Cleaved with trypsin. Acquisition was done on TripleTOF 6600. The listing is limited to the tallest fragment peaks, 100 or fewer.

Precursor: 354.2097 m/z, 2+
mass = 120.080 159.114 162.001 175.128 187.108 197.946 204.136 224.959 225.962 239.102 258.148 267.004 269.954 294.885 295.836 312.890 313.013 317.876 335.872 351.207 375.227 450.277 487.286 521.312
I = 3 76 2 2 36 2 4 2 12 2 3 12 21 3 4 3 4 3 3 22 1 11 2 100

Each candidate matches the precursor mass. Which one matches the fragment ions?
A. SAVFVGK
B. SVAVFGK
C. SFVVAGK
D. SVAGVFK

The peptide is SVAVFGK (B).

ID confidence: 0.95
Annotation: 204.14 (y2+), 351.21 (y3+), 450.28 (y4+), 521.31 (y5+), 187.11 (b2+), 258.15 (b3+), 159.11 (a2+), 120.08 (immonium F)